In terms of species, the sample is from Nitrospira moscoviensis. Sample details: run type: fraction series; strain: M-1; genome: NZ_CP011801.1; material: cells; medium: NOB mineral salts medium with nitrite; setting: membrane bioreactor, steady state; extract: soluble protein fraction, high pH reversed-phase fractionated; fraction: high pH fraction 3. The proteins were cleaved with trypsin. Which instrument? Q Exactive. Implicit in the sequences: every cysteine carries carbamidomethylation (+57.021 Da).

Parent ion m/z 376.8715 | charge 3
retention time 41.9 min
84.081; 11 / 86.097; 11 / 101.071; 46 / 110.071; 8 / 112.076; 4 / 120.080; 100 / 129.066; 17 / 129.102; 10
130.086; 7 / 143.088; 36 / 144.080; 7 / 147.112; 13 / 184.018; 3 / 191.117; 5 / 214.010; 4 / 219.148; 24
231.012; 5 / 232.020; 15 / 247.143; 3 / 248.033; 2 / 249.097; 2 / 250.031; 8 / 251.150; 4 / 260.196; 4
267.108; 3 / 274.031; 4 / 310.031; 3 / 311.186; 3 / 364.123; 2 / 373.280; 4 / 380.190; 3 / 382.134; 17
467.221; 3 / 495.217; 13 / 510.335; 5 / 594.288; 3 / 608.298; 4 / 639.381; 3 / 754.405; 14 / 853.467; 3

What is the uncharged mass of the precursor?
Using (m/z − 1.00728) × 3, the mass is 1127.593 Da.

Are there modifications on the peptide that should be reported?
No, none.

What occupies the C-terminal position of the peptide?
Lysine, symbol K.

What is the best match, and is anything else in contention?
GAFVDEHLLK, probability 0.99

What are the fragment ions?
147.11 y1, 260.20 y2, 373.28 y3, 510.34 y4, 639.38 y5, 754.41 y6, 853.47 y7, 129.07 b2, 129.10 y1-H2O, 130.09 y1-NH3, 311.19 y5-H2O 2+, 101.07 a2, 219.15 internal FV-CO, 247.14 internal FV, 249.10 internal EH-H2O, 251.15 internal HL, 267.11 internal EH, 364.12 internal DEH-H2O, 380.19 internal EHL, 382.13 internal DEH, 495.22 internal DEHL, 84.08 Imm-K-NH3, 86.10 Imm-L/I, 110.07 Imm-H, 120.08 Imm-F

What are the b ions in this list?
b2.

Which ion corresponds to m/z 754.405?
The ion at m/z 754.405 is y6, corresponding to the last 6 residues (DEHLLK), charge 1+.